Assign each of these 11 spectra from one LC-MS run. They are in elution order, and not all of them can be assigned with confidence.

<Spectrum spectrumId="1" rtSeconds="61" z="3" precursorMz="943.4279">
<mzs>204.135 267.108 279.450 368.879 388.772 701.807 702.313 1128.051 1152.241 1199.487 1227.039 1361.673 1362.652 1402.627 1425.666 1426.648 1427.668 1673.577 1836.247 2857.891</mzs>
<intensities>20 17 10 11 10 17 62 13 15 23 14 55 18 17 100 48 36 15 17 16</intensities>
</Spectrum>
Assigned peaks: nothing assigned
Top hit: no confident match

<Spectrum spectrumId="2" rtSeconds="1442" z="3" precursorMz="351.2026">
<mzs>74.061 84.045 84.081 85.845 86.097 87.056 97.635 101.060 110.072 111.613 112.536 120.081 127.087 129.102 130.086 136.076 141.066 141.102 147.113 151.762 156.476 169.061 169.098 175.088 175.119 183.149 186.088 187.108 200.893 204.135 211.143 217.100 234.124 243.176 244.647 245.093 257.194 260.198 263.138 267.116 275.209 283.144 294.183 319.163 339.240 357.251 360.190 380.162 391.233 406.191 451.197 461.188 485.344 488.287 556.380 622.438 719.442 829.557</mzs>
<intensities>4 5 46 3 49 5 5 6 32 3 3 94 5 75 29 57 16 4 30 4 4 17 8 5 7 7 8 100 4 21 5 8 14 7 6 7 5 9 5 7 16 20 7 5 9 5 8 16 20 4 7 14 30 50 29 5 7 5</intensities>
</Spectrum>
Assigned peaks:
ion	m/z
y1(2+)	74.061
imm(K-NH3)	84.081
imm(L/I)	86.097
imm(N)	87.056
imm(F)	120.081
y1-H2O	129.102
y1-NH3	130.086
imm(Y)	136.076
y1	147.113
b2-NH3	169.061
b2	186.088
y4(2+)	243.176
y2	275.209
PIK internal	339.240
y4	485.344
y5	556.380
y6	719.442
Top hit: ANFYAPIKK, 95%

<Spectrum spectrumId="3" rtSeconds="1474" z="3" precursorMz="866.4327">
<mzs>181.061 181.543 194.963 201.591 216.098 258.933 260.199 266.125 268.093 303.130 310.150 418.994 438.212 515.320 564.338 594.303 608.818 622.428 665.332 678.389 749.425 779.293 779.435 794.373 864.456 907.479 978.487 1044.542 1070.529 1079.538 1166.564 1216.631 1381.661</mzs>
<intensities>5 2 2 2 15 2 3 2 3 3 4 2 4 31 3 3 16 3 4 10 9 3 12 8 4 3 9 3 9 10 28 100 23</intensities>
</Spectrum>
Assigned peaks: nothing assigned
Top hit: no reliable match

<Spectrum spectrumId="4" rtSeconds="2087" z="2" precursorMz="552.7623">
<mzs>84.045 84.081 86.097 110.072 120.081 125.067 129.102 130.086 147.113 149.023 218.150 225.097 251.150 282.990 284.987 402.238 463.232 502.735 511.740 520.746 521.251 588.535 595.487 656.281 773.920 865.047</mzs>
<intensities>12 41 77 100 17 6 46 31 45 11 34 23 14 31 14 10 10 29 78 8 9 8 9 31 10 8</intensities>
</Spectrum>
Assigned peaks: nothing assigned
Top hit: no confident match

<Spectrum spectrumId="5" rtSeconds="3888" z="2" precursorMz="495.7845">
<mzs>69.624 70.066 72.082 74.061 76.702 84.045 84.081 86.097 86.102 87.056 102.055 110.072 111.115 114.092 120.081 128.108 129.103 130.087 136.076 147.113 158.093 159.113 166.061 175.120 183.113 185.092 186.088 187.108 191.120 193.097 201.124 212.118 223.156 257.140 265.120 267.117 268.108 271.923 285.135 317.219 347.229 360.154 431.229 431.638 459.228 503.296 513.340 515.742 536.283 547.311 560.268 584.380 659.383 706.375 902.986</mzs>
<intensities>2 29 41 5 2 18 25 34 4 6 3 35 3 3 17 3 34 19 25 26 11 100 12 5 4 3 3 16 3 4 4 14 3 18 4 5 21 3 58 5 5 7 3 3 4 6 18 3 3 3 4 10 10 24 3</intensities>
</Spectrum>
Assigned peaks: nothing assigned
Top hit: unknown

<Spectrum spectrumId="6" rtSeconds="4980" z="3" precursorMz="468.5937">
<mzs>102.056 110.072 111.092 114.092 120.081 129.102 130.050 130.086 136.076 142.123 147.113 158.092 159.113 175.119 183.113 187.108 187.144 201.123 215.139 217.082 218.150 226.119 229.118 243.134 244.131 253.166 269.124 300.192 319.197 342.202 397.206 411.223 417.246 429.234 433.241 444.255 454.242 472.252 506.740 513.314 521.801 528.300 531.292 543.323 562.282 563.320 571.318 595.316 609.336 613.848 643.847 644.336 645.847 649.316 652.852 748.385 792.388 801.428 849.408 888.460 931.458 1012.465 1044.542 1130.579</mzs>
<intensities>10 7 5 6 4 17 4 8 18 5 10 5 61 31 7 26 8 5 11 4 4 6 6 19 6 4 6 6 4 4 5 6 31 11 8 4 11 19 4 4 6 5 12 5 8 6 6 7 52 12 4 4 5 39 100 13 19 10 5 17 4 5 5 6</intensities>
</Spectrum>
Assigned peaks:
ion	m/z
imm(E)	102.056
y1-H2O	129.102
y1-NH3	130.086
y1	147.113
a2	159.113
b2	187.108
y2-NH3	201.123
y2	218.150
b3	300.192
y3	319.197
VIE internal	342.202
b4-H2O	411.223
b4	429.234
y4	433.241
b5	528.300
y5	562.282
y11(2+)	609.336
y6	649.316
y7	748.385
Top hit: SVIEVKVSENTAK, 90%

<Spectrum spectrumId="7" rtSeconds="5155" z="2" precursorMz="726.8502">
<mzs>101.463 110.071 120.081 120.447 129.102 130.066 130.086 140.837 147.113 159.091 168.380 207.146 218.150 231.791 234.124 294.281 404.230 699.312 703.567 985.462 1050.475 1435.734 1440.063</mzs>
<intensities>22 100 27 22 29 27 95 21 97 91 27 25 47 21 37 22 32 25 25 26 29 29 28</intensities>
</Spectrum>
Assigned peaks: nothing assigned
Top hit: no peptide assigned

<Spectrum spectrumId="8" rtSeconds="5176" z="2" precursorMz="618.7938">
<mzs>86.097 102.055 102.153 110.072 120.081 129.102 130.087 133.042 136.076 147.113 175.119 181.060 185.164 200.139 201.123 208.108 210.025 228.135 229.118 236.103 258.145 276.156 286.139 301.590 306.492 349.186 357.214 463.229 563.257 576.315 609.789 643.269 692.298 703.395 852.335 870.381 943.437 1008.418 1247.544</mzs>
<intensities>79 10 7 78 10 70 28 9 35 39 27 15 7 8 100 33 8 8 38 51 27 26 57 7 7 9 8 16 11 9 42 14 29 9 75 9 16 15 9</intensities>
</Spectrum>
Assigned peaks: nothing assigned
Top hit: no confident match
Seems to contain ions of: DLGVC(+57.02)EDC(+57.02)LR (2+, m/z 618.77): y1 175.119, b2 229.118, b3 286.139, y4 563.257, y5 692.298, y6 852.335, y8 1008.418

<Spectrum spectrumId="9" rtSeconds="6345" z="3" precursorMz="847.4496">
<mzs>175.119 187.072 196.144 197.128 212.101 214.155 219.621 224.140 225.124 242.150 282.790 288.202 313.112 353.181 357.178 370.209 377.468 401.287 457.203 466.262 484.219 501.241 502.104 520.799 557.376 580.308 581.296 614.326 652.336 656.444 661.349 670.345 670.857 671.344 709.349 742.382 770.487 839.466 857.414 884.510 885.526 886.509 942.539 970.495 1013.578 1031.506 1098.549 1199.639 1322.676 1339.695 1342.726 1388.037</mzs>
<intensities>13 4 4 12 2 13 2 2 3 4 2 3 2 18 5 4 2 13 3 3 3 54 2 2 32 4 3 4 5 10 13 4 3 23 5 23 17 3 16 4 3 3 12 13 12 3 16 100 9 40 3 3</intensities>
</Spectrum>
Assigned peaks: nothing assigned
Top hit: none found

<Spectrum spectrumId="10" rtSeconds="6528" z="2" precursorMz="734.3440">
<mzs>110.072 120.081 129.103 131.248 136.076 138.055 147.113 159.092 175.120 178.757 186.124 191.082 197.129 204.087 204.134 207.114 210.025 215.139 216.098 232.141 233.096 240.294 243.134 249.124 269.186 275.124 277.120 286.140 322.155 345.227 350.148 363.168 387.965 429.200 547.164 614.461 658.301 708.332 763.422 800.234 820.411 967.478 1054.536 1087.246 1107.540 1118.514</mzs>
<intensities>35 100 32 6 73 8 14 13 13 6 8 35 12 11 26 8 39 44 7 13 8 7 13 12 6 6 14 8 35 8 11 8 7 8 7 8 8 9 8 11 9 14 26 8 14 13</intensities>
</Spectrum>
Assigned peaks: nothing assigned
Top hit: unknown

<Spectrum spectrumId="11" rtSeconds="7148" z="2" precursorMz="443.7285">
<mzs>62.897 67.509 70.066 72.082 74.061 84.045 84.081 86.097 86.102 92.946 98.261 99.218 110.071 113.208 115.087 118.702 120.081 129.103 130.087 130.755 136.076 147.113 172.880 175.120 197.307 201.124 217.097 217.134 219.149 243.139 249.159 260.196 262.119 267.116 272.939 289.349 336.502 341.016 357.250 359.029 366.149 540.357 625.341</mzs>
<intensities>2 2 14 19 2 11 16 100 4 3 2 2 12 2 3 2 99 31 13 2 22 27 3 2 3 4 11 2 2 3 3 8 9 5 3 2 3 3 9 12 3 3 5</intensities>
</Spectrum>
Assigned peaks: nothing assigned
Top hit: unknown

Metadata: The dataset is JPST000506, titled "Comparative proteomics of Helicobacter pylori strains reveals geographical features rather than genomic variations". Conditions of this sample: organism: Helicobacter pylori. The digestion used trypsin.